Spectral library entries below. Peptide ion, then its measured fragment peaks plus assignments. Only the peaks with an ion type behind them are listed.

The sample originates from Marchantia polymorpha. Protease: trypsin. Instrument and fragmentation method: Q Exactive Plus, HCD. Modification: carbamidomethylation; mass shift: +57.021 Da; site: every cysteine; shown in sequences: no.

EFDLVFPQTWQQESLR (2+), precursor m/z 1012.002
> 102.055|2 (a1+)
> 120.080|5 (F immonium)
> 175.118|5 (y1+)
> 185.165|2 (internal LV-CO)
> 201.124|3 (internal SL)
> 213.160|4 (internal LV)
> 226.118|4 (internal PQ)
> 229.118|10 (internal DL)
> 249.121|4 (a2+)
> 259.106|6 (b2-H2O+)
> 277.118|6 (b2+)
> 328.186|6 (internal DLV)
> 374.134|18 (b3-H2O+)
> 375.235|5 (y3+)
> 376.187|8 (internal FDL)
> 392.144|28 (b3+)
> 475.256|5 (internal FDLV)
> 477.234|10 (a4+)
> 487.217|11 (b4-H2O+)
> 504.280|2 (y4+)
> 505.227|20 (b4+)
> 576.300|7 (a5+)
> 586.287|4 (b5-H2O+)
> 604.297|14 (b5+)
> 627.816|2 (y10-H2O++)
> 628.309|2 (y10-NH3++)
> 632.336|4 (y5+)
> 636.817|13 (y10++)
> 710.353|13 (y11++)
> 723.371|2 (a6+)
> 751.364|4 (b6+)
> 760.392|6 (y6+)
> 946.470|7 (y7+)
> 1047.518|6 (y8+)
> 1175.586|4 (y9+)
> 1272.631|100 (y10+)
> 1419.699|54 (y11+)
> 1518.763|10 (y12+)
Conf.: firm